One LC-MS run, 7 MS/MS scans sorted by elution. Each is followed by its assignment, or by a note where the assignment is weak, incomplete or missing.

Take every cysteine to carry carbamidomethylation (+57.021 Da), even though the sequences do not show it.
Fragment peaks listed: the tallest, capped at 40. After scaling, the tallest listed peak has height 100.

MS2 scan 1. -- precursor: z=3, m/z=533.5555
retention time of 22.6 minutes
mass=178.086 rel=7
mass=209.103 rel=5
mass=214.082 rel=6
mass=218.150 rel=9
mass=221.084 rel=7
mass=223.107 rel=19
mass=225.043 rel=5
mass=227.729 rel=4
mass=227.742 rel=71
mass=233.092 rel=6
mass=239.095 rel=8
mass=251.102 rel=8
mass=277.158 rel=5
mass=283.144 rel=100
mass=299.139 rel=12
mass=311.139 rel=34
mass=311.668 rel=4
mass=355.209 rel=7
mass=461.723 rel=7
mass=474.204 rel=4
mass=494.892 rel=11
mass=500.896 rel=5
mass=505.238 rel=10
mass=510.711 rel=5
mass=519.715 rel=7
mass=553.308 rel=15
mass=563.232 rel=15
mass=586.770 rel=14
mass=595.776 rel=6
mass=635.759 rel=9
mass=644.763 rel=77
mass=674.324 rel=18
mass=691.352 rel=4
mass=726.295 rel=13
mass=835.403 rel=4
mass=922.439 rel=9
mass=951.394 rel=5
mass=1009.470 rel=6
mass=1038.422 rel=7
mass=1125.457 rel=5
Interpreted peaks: 209.103 is internal HA | 218.150 is y2 | 223.107 is internal YS-28 | 233.092 is internal YS-18 | 251.102 is internal YS | 277.158 is y5^2+ | 283.144 is a2 | 311.139 is b2 | 311.668 is y6-98^2+ | 355.209 is y3 | 474.204 is b3 | 500.896 is prec-98^3+ | 510.711 is y10-18^2+ | 519.715 is y10^2+ | 553.308 is y5 | 563.232 is y11^2+ | 595.776 is y12-98^2+ | 635.759 is y12-18^2+ | 644.763 is y12^2+ | 726.295 is y13^2+ | 951.394 is y9 | 1038.422 is y10 | 1125.457 is y11
Proposed sequence: FYYSSGSSS[Phospho]PTHAK
Confidence in the match: high, 90%
Competing matches: none close
Mods: phosphorylation on S9 | Error: -0.2 ppm | Measured neutral mass: 1597.645 Da

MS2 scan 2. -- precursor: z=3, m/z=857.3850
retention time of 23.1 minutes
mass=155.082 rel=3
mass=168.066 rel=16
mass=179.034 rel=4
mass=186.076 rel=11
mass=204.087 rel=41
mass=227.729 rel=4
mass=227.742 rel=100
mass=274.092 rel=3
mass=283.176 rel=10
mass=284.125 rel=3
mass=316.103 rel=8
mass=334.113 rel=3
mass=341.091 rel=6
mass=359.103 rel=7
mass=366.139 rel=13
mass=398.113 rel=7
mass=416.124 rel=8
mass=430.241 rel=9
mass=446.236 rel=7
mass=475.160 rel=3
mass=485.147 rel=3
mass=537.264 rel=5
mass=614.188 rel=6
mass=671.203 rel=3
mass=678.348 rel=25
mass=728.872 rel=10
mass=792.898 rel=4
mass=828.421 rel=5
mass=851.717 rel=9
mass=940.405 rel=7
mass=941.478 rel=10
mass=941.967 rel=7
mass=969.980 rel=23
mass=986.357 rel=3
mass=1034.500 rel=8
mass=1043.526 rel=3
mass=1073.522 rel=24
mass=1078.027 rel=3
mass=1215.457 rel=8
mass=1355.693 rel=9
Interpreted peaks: 155.082 is internal GP | 283.176 is internal PGK | 284.125 is internal EGP | 341.091 is b3-18 | 359.103 is b3 | 398.113 is b4-18 | 416.124 is b4 | 430.241 is y4 | 485.147 is b5-18 | 537.264 is y10^2+ | 614.188 is b6-18 | 671.203 is b7-18 | 678.348 is y13^2+ | 728.872 is y14^2+ | 792.898 is y15^2+ | 828.421 is y16^2+ | 851.717 is prec-17^3+ | 941.478 is y18^2+ | 969.980 is y19^2+ | 986.357 is b10 | 1034.500 is y20^2+ | 1073.522 is y10 | 1078.027 is y21^2+ | 1215.457 is b12 | 1355.693 is y13
Proposed sequence: CN[Ammonia-loss]TGSEGPEAQTPGKPSTETQPGTR
Confidence in the match: low, 40%
Competing matches: none close
Measured neutral mass: 2569.133 Da

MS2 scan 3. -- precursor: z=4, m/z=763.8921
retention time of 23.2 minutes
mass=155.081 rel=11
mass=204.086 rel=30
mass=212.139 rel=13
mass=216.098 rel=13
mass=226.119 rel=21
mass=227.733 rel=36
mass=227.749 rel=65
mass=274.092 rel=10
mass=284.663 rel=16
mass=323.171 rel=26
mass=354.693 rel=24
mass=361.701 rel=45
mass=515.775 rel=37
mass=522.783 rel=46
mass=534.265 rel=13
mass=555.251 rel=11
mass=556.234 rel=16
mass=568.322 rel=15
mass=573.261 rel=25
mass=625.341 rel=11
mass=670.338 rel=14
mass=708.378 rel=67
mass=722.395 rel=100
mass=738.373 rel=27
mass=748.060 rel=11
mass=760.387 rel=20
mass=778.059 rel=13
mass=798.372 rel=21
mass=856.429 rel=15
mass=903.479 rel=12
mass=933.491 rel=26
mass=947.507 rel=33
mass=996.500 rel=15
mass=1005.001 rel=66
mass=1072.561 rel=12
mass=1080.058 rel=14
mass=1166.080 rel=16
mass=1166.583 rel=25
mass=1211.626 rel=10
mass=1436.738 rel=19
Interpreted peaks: 155.081 is internal GP | 216.098 is internal SQ | 226.119 is internal QP | 284.663 is y5^2+ | 323.171 is internal PPQ | 361.701 is y7^2+ | 522.783 is y10^2+ | 534.265 is internal PPPQGG | 555.251 is b5-18 | 556.234 is b5-17 | 568.322 is y5 | 573.261 is b5 | 625.341 is y6 | 722.395 is y7 | 738.373 is b14^2+ | 798.372 is b8 | 947.507 is y9 | 1005.001 is b20^2+ | 1166.080 is b23^2+ | 1166.583 is b23^2+ 13C
Proposed sequence: QTSQQPAGPPAQQRPPPQGGPPQPGPGPQR[Methyl]
Confidence in the match: very low, 35%
Competing matches: none close
Measured neutral mass: 3051.539 Da

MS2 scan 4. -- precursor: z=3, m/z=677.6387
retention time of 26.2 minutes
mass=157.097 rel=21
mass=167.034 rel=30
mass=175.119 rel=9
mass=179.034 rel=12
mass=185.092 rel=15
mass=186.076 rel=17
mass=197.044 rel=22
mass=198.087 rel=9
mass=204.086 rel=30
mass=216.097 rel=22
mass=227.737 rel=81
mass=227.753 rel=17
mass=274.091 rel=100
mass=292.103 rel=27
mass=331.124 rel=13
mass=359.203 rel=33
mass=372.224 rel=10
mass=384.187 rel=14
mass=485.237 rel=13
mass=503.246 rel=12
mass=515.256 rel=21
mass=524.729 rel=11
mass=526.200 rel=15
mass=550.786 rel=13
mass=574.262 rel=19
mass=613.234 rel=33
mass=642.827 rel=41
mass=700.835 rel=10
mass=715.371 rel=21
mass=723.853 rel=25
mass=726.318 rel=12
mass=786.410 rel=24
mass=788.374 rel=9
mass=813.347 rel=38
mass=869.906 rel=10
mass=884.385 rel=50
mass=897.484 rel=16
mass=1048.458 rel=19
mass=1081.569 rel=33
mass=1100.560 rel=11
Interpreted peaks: 175.119 is y1 | 198.087 is b2-18 | 216.097 is b2 | 331.124 is internal SQD | 359.203 is y3 | 384.187 is b4-18 | 485.237 is b5-18 | 503.246 is b5 | 515.256 is y5-98 | 526.200 is y4 | 613.234 is y5 | 715.371 is y7-98 | 726.318 is y6 | 786.410 is y8-98 | 813.347 is y7 | 884.385 is y8 | 1048.458 is b10
Proposed sequence: QSSVTSQSQDVASLSS[Phospho]PSR
Confidence in the match: high, 95%
Competing matches: none close
Mods: phosphorylation on S16 | Error: -0.5 ppm | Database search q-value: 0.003 | Measured neutral mass: 2029.894 Da

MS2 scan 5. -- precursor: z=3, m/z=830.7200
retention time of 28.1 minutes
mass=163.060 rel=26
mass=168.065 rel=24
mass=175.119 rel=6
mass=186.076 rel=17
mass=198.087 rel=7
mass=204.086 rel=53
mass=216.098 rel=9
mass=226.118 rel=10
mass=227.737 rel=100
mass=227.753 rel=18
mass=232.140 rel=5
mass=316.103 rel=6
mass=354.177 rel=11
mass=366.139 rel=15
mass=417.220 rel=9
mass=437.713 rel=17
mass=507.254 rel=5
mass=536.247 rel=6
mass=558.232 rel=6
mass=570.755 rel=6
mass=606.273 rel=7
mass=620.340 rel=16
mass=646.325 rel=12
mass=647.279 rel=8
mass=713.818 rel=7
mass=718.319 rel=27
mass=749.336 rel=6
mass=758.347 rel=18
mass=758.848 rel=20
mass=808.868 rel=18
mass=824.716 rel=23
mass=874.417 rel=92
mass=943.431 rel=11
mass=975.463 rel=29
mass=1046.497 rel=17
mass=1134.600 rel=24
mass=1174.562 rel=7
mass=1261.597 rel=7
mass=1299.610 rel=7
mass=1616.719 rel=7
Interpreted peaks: 175.119 is y1 | 198.087 is internal QS-18 | 216.098 is internal QS | 226.118 is internal PQ | 232.140 is y2 | 354.177 is internal PQQ | 417.220 is y4 | 437.713 is y8^2+ | 558.232 is b5-18 | 620.340 is b7-98 | 646.325 is y6 | 647.279 is b6 | 718.319 is b7 | 824.716 is prec-18^3+ | 874.417 is y8 | 943.431 is b9 | 975.463 is y9 | 1046.497 is y10 | 1174.562 is y11 | 1261.597 is y12 | 1616.719 is b16
Proposed sequence: LPS[Phospho]PTAAPQQSASQATPMTQGQGR
Confidence in the match: high, 85%
Competing matches: none close
Mods: phosphorylation on S3 | Error: +0.5 ppm | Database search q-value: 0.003 | Measured neutral mass: 2489.138 Da

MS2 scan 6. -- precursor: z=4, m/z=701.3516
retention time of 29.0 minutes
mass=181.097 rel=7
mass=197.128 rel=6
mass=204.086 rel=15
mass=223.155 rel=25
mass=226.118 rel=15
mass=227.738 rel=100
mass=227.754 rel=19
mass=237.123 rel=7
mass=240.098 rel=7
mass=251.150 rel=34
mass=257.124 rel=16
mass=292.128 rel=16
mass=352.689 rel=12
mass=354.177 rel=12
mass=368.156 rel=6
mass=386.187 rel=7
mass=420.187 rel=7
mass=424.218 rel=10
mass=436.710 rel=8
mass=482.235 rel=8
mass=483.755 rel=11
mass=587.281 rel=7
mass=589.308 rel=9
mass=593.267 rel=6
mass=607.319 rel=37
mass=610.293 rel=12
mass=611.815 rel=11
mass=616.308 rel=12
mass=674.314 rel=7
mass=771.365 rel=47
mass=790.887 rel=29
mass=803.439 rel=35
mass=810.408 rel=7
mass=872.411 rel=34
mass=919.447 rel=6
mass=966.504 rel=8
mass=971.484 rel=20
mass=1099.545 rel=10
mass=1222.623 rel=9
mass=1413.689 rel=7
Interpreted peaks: 197.128 is internal PV | 223.155 is a2 | 226.118 is internal QP | 251.150 is b2 | 257.124 is internal QQ | 292.128 is internal YQ | 352.689 is b7^2+ | 354.177 is internal QQP | 386.187 is y7^2+ | 420.187 is internal YQQ | 424.218 is y4 | 436.710 is y8^2+ | 482.235 is internal QQPQ | 483.755 is b9^2+ | 587.281 is y5 | 589.308 is b6-18 | 607.319 is b6 | 610.293 is internal PQQQQ | 611.815 is b11^2+ | 616.308 is internal PVYQQ | 674.314 is y6 | 771.365 is y7 | 790.887 is y14^2+ | 803.439 is b8 | 872.411 is y8 | 966.504 is b9 | 971.484 is y9 | 1099.545 is y10 | 1222.623 is b11
Proposed sequence: HIPTSAPVYQQPQQQQVTPSYGGYK
Confidence in the match: very high, 99%
Competing matches: none close
Mods: none | Error: +0.0 ppm | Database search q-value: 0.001 | Measured neutral mass: 2801.377 Da | Peptide ends: one end was not made by the enzyme

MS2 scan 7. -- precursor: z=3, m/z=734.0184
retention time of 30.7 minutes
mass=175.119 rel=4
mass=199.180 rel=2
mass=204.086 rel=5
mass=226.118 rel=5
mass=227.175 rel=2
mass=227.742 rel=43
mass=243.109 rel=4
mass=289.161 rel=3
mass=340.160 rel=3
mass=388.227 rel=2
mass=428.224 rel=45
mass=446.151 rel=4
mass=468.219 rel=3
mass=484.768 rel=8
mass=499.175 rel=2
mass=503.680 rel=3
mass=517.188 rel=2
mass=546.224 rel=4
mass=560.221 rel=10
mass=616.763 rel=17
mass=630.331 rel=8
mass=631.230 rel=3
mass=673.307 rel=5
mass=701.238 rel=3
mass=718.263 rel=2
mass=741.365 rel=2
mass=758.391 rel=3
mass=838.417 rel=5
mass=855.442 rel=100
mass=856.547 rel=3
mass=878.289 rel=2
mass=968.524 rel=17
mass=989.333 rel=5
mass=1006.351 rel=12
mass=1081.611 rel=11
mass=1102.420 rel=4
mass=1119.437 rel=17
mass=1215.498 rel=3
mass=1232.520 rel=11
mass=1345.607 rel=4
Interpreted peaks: 175.119 is y1 | 199.180 is internal II-28 | 226.118 is internal PQ | 227.175 is internal II | 243.109 is internal QN | 289.161 is y2 | 340.160 is internal PQN | 388.227 is y3 | 428.224 is y7^2+ | 446.151 is b4 | 468.219 is internal PQNQ | 484.768 is y8^2+ | 499.175 is b5-18 | 517.188 is b5 | 630.331 is y5 | 631.230 is b6 | 701.238 is b7-17 | 718.263 is b7 | 741.365 is y6-17 | 758.391 is y6 | 838.417 is y7-17 | 855.442 is y7 | 878.289 is b8 | 968.524 is y8 | 989.333 is b9-17 | 1006.351 is b9 | 1081.611 is y9 | 1119.437 is b10 | 1215.498 is b11-17 | 1232.520 is b11 | 1345.607 is b12
Proposed sequence: NTN[Deamidated]DANSCQIIIPQNQVNR
Confidence in the match: low, 50%
Competing matches: N[Deamidated]TNDANSCQIIIPQNQVNR, low, 45%
Measured neutral mass: 2199.033 Da

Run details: The protein sample was treated with trypsin for digestion. Fragmentation = HCD.